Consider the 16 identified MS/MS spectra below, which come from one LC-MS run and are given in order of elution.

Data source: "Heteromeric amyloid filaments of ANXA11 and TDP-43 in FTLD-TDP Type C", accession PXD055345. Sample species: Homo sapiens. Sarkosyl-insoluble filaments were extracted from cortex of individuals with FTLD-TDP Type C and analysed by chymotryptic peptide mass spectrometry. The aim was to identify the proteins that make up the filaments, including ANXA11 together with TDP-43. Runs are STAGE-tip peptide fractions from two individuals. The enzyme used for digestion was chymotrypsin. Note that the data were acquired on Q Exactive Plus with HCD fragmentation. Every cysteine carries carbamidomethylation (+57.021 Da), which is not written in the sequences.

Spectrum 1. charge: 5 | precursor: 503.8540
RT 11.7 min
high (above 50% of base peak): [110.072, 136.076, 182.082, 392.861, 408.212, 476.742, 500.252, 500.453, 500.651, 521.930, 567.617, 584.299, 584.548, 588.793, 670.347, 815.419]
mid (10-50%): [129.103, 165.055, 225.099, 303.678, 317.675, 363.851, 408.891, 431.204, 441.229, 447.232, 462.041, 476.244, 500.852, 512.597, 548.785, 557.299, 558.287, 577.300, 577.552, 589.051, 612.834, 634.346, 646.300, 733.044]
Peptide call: GGDRGAPKRGSGKDSHHPARTAHY - 90%
Modifications: none
Molecular formula: C104H163N41O33
Precursor error: -0.0 ppm
Intensity explained: 73%
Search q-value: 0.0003
Species: Homo sapiens
Order not fixed by the main ion series: G1-G12, P18-A22
Fragment assignments: 110.072 [immonium H], 136.076 [immonium Y], 500.453 [prec-NH3^5], 670.347 [b14++], 392.861 [y10+++], 567.617 [b17+++], 182.082 [y1], 500.651 [prec-NH3^5 13C], 408.212 [y7++], 476.742 [y8++], 521.930 [b16+++], 815.419 [y7], 500.252 [prec-H2O^5], 588.793 [y10++], 447.232 [b14+++], 612.834 [b13++], 408.891 [b13+++], 634.346 [internal-PARTAH], 500.852 [prec-NH3^5 13C2], 225.099 [internal-SH], 646.300 [y11++], 431.204 [y11+++], 548.785 [b12++], 733.044 [b22+++], 476.244 [b15+++], 363.851 [y9+++]

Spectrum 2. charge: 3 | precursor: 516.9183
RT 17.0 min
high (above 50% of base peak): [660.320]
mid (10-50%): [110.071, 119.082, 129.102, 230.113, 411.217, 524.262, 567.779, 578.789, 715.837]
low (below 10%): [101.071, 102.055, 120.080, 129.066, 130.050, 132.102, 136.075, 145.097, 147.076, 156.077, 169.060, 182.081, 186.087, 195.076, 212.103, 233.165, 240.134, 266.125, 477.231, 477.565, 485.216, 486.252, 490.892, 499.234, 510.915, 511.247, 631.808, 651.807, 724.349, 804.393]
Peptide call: TQGQSPEPRTREY - 99%
Modifications: none
Molecular formula: C64H101N21O24
Precursor error: +0.2 ppm
Intensity explained: 61%
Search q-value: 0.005
Species: Homo sapiens
Order not fixed by the main ion series: P6-E7, P8-E12
Fragment assignments: 660.320 [y11++], 411.217 [y6++], 230.113 [b2], 715.837 [y12-NH3++], 524.262 [y8++], 567.779 [y9++], 724.349 [y12++], 631.808 [y10++], 136.075 [immonium Y], 101.071 [immonium Q], 186.087 [internal-QG], 102.055 [immonium E], 511.247 [prec-NH3+++], 510.915 [prec-H2O+++], 804.393 [y6-NH3], 651.807 [y11-NH3++], 182.081 [y1], 212.103 [b2-H2O]

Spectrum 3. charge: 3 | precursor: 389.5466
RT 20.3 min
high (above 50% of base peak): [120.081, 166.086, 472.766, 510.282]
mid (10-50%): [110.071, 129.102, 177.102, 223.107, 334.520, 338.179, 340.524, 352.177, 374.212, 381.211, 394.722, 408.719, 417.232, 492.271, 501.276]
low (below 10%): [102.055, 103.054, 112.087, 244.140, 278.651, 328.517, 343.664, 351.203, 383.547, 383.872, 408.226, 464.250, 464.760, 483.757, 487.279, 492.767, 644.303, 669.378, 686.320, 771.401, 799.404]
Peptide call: RSSRSEIKGF - 99%
Modifications: none
Molecular formula: C49H83N17O16
Precursor error: -2.1 ppm
Intensity explained: 57%
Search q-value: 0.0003
Species: Homo sapiens
Order not fixed by the main ion series: R1-S2, S3-E6
Fragment assignments: 120.081 [immonium F], 472.766 [b8++], 166.086 [y1], 352.177 [b6++], 223.107 [y2], 492.271 [b9-H2O++], 501.276 [b9++], 408.719 [b7++], 492.767 [b9-NH3++], 383.872 [prec-NH3+++], 464.250 [b8-NH3++], 686.320 [b6-NH3], 244.140 [b2], 799.404 [b7-NH3], 351.203 [y3], 383.547 [prec-H2O+++], 343.664 [b6-NH3++], 278.651 [b5-H2O++], 112.087 [immonium R-NH3], 102.055 [immonium E]

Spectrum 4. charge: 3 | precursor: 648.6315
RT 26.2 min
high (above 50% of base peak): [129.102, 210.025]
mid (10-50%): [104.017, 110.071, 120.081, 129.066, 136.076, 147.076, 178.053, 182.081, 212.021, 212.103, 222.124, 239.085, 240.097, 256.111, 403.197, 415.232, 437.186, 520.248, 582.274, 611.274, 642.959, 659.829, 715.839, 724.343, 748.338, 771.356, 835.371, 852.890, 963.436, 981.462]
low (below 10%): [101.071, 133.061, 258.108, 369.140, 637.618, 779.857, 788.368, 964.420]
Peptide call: [-17.0265]-QQEQENKIQSHSRGEY - 99%
Modifications: cyclisation to pyroglutamate on the N-terminus
Molecular formula: C80H122N26O31
Precursor error: -2.2 ppm
Intensity explained: 38%
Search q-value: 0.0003
Species: Homo sapiens
Order not fixed by the main ion series: Q1-Q2, N6-I8, S12-E15
Fragment assignments: 240.097 [b2], 110.071 [immonium H], 835.371 [y7], 642.959 [prec-NH3+++], 182.081 [y1], 963.436 [y8], 659.829 [y11++], 724.343 [y12++], 611.274 [y5], 748.338 [y6], 212.103 [a2], 136.076 [immonium Y], 852.890 [y14++], 981.462 [b8], 715.839 [y12-NH3++], 101.071 [immonium Q], 369.140 [b3], 788.368 [y13++]

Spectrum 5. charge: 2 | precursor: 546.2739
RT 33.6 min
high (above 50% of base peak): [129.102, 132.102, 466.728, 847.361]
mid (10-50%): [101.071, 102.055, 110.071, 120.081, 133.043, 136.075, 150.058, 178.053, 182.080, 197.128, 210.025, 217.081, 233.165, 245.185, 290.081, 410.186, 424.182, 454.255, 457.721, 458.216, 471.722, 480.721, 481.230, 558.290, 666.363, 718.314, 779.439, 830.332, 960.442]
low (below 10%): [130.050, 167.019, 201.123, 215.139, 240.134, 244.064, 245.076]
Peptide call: KKGDECELL - 99%
Modifications: only the fixed ones
Molecular formula: C45H78N12O17S
Precursor error: +0.4 ppm
Intensity explained: 42%
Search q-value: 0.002
Species: Homo sapiens
Order not fixed by the main ion series: K1-E5
Fragment assignments: 847.361 [b7], 132.102 [y1], 424.182 [b7++], 960.442 [b8], 480.721 [b8++], 102.055 [immonium E], 245.185 [y2], 133.043 [immonium C(cam)], 718.314 [b6], 558.290 [b5], 471.722 [b8-H2O++], 830.332 [b7-NH3]

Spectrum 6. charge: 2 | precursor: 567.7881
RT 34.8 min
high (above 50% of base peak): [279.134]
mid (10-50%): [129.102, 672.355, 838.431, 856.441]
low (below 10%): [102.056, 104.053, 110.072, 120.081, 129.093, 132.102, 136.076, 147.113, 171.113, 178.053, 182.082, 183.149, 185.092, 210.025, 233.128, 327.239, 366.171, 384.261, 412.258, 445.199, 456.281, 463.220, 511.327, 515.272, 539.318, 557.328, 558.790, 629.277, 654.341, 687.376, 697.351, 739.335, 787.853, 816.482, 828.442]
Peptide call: KVVETDPSPY - 99%
Modifications: none
Molecular formula: C51H79N11O18
Precursor error: +1.0 ppm
Intensity explained: 70%
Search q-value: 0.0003
Species: Homo sapiens
Order not fixed by the main ion series: K1-V3
Fragment assignments: 279.134 [y2], 856.441 [b8], 672.355 [b6], 838.431 [b8-H2O], 182.082 [y1], 136.076 [immonium Y], 327.239 [b3], 828.442 [a8], 539.318 [b5-H2O], 366.171 [y3], 558.790 [prec-H2O++], 185.092 [internal-PS], 654.341 [b6-H2O], 463.220 [y4], 456.281 [b4], 557.328 [b5], 102.056 [immonium E]

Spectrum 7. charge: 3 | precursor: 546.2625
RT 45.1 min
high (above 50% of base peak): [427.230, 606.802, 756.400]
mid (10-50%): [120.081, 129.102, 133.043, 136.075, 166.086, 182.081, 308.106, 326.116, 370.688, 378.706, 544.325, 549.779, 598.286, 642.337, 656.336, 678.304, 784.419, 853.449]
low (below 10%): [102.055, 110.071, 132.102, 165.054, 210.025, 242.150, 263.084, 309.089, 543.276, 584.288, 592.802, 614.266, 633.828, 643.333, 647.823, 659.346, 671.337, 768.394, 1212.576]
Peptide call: KEVRVQDENNVCF - 90%
Modifications: only the fixed ones
Molecular formula: C68H109N21O24S
Precursor error: -1.1 ppm
Intensity explained: 37%
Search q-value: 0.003
Species: Homo sapiens
Order not fixed by the main ion series: K1-N9
Fragment assignments: 606.802 [b10++], 120.081 [immonium F], 166.086 [y1], 133.043 [immonium C(cam)], 326.116 [y2], 549.779 [b9++], 598.286 [b10-NH3++], 656.336 [b11++], 308.106 [y2-H2O], 647.823 [b11-NH3++], 102.055 [immonium E]

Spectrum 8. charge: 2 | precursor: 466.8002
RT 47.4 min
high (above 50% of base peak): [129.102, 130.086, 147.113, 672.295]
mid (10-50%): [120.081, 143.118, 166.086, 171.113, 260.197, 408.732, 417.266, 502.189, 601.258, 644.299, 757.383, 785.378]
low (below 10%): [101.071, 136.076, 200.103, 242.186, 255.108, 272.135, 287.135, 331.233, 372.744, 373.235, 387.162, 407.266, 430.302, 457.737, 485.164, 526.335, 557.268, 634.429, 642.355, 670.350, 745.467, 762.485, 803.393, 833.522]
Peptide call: VAQKVKLF - 90%
Modifications: none
Molecular formula: C45H77N11O10
Precursor error: +0.4 ppm
Intensity explained: 15%
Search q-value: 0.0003
Species: Homo sapiens
Order not fixed by the main ion series: K4-V5, K6-L7
Fragment assignments: 120.081 [immonium F], 166.086 [y1], 143.118 [a2], 171.113 [b2], 417.266 [y7++], 373.235 [y6-NH3++], 634.429 [y5], 101.071 [immonium Q], 407.266 [y3], 833.522 [y7], 745.467 [y6-NH3], 526.335 [b5], 762.485 [y6]

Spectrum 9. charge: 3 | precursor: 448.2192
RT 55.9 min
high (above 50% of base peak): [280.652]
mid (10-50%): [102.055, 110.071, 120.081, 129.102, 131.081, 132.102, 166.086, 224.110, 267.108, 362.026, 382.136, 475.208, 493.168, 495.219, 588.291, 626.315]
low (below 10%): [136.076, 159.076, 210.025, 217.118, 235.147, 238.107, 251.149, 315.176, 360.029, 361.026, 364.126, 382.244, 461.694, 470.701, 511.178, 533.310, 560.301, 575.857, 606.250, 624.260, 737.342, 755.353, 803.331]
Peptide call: SARCLEDEHLL - 99%
Modifications: only the fixed ones
Molecular formula: C55H91N17O20S
Precursor error: +0.8 ppm
Intensity explained: 45%
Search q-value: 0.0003
Species: Homo sapiens
Order not fixed by the main ion series: S1-A2, D7-E8, H9-L10
Fragment assignments: 110.071 [immonium H], 475.208 [b4], 131.081 [a2], 382.136 [internal-DEH], 588.291 [b5], 102.055 [immonium E], 626.315 [y5], 495.219 [internal-DEHL], 132.102 [y1], 315.176 [b3], 382.244 [y3], 560.301 [a5], 737.342 [y6-H2O], 511.178 [internal-EDEH], 755.353 [y6], 159.076 [b2], 238.107 [b4++], 364.126 [internal-DEH-H2O]

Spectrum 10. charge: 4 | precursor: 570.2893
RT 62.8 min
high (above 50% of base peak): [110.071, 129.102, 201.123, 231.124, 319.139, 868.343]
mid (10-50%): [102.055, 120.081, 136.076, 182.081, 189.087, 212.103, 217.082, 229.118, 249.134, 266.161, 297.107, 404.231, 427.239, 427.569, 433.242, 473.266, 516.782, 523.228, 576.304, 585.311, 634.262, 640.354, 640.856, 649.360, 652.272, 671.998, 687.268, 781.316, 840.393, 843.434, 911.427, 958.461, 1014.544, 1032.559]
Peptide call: KHPNIVRLHDSISEEGFHY - 99%
Modifications: none
Molecular formula: C102H152N30O30
Precursor error: -0.4 ppm
Intensity explained: 63%
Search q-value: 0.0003
Order not fixed by the main ion series: K1-H2, N4-D10, G16-F17
Fragment assignments: 110.071 [immonium H], 868.343 [y7], 319.139 [y2], 201.123 [internal-SI], 649.360 [b11++], 266.161 [b2], 523.228 [y4], 652.272 [y5], 433.242 [b11+++], 182.081 [y1], 958.461 [y16++], 217.082 [internal-SE], 640.856 [b11-H2O++ 13C], 136.076 [immonium Y], 404.231 [b10+++], 634.262 [y5-H2O], 102.055 [immonium E], 120.081 [immonium F], 189.087 [internal-SE-CO], 781.316 [y6], 640.354 [b11-H2O++], 249.134 [b2-NH3], 212.103 [internal-PN]

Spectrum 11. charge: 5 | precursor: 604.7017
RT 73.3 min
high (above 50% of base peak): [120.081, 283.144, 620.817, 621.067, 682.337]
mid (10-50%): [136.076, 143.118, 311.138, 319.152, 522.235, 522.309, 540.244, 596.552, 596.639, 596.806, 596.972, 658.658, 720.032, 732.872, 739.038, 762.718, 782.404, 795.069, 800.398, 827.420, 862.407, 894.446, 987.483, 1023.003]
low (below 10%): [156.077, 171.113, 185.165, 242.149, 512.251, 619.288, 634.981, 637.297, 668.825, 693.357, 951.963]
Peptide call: FYAGTPPAGLAADSHVKICQRAEGAERF - 90%
Modifications: only the fixed ones
Molecular formula: C133H203N39O40S
Precursor error: -1.6 ppm
Intensity explained: 73%
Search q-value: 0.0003
Species: Homo sapiens
Order not fixed by the main ion series: F1-Y2, A3-T5, S14-H15, I18-F28
Fragment assignments: 682.337 [y18+++], 283.144 [a2], 120.081 [immonium F], 739.038 [y20+++], 795.069 [y22+++], 136.076 [immonium Y], 762.718 [y21+++], 732.872 [y12++], 596.972 [y15+++ 13C], 658.658 [y17+++], 596.639 [y15+++], 782.404 [y13++], 827.420 [y23+++], 311.138 [b2], 522.235 [b5-H2O], 540.244 [b5], 862.407 [b9], 720.032 [y19+++], 1023.003 [y18++], 143.118 [internal-GL-CO], 894.446 [y15++], 987.483 [y17++], 637.297 [b6], 512.251 [a5], 619.288 [b6-H2O], 951.963 [y16++], 668.825 [y11++], 634.981 [y16+++], 171.113 [internal-GL], 242.149 [internal-AGL]

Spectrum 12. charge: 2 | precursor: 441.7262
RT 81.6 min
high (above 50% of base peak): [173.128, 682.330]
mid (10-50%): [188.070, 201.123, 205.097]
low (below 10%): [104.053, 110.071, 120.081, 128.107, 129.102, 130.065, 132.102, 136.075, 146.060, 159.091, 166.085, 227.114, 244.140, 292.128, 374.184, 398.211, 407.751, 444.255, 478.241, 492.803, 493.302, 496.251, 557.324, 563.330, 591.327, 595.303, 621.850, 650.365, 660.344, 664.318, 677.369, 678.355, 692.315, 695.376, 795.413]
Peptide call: SLSRFSW - 99%
Modifications: none
Molecular formula: C41H59N11O11
Precursor error: -1.9 ppm
Intensity explained: 78%
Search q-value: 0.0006
Species: Homo sapiens
Order not fixed by the main ion series: none
Fragment assignments: 173.128 [a2], 682.330 [y5], 205.097 [y1], 201.123 [b2], 678.355 [b6], 159.091 [immonium W], 120.081 [immonium F], 664.318 [y5-H2O], 660.344 [b6-H2O], 650.365 [a6], 444.255 [b4], 795.413 [y6], 292.128 [y2], 595.303 [y4], 591.327 [b5], 563.330 [a5], 244.140 [internal-SR], 398.211 [y6++], 478.241 [internal-SRFS]

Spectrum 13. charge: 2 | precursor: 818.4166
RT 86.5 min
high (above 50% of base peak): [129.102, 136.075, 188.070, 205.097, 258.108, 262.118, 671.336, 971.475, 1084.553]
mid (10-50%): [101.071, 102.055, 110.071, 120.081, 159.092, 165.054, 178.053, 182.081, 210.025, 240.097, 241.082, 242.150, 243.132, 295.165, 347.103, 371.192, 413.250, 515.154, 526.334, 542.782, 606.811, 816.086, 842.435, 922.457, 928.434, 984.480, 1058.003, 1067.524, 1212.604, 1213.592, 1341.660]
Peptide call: KGQVLNSDELQELY - 99%
Modifications: none
Molecular formula: C71H114N18O26
Precursor error: +2.1 ppm
Intensity explained: 58%
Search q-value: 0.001
Species: Homo sapiens
Order not fixed by the main ion series: K1-V4, N6-D8
Fragment assignments: 971.475 [b9], 136.075 [immonium Y], 1084.553 [b10], 671.336 [b12++], 258.108 [internal-QE], 182.081 [y1], 1341.660 [b12], 102.055 [immonium E], 101.071 [immonium Q], 526.334 [b5], 242.150 [internal-LQ], 295.165 [y2], 1212.604 [b11], 542.782 [b10++], 371.192 [internal-ELQ], 413.250 [b4], 1067.524 [b10-NH3], 842.435 [b8], 240.097 [internal-QE-H2O], 606.811 [b11++], 243.132 [internal-EL]

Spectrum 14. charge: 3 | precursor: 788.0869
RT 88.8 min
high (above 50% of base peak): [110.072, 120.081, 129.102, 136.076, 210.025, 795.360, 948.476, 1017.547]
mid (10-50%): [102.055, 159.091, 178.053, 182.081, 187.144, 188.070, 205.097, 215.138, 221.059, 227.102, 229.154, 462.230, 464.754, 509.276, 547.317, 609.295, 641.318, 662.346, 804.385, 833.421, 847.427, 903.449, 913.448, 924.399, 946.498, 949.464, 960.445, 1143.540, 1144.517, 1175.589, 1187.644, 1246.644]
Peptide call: YRVQNATLAVANITNADSATRL - 90%
Modifications: none
Molecular formula: C100H168N32O34
Precursor error: -0.5 ppm
Intensity explained: 35%
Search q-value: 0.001
Species: Homo sapiens
Order not fixed by the main ion series: Y1-T7, N12-I13, N15-A16, S18-L22
Fragment assignments: 948.476 [y9], 136.076 [immonium Y], 1017.547 [b9], 847.427 [y8], 509.276 [b9++], 1175.589 [y11], 547.317 [y5], 946.498 [b8], 1187.644 [b11], 1246.644 [y12], 464.754 [b8-H2O++], 833.421 [b7], 662.346 [y6]

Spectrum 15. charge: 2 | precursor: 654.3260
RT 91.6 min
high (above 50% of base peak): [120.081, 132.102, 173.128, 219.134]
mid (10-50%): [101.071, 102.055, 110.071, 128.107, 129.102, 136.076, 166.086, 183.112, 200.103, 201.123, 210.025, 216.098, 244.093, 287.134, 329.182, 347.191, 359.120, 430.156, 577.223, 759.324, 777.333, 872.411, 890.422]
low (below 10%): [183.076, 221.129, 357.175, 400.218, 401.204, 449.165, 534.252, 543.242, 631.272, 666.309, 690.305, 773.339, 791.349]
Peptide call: VTFADDQIAQSL - 99%
Modifications: none
Molecular formula: C57H90N14O21
Precursor error: -2.3 ppm
Intensity explained: 75%
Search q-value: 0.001
Species: Homo sapiens
Order not fixed by the main ion series: V1-T2, F3-D5, D6-Q7
Fragment assignments: 219.134 [y2], 120.081 [immonium F], 173.128 [a2], 132.102 [y1], 201.123 [b2], 200.103 [internal-AQ], 777.333 [b7], 329.182 [y3-H2O], 101.071 [immonium Q], 890.422 [b8], 759.324 [b7-H2O], 872.411 [b8-H2O], 244.093 [internal-DQ], 216.098 [internal-QS], 359.120 [internal-DDQ], 183.112 [b2-H2O], 287.134 [internal-AQS], 347.191 [y3], 430.156 [internal-ADDQ], 449.165 [internal-FADD], 534.252 [b5], 401.204 [y4-NH3], 357.175 [internal-DQI], 400.218 [y4-H2O], 631.272 [b6-H2O]

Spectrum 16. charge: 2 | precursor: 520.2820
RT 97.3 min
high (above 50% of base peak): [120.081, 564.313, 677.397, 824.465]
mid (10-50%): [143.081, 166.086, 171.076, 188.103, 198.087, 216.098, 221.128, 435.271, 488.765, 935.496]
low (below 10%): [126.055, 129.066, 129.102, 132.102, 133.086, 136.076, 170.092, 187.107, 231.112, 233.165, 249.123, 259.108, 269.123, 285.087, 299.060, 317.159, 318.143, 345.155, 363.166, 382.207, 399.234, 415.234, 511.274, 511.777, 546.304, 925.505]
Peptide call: NTFLERLF - 99%
Modifications: none
Molecular formula: C49H74N12O13
Precursor error: -0.4 ppm
Intensity explained: 74%
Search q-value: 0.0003
Species: Homo sapiens
Order not fixed by the main ion series: R6-L7
Fragment assignments: 824.465 [y6], 677.397 [y5], 120.081 [immonium F], 564.313 [y4], 188.103 [a2], 216.098 [b2], 221.128 [internal-TF-CO], 435.271 [y3], 166.086 [y1], 198.087 [b2-H2O], 546.304 [y4-H2O], 363.166 [b3], 345.155 [b3-H2O], 231.112 [internal-TF-H2O], 249.123 [internal-TF], 925.505 [y7], 399.234 [internal-LER], 511.777 [prec-H2O++ 13C], 511.274 [prec-H2O++]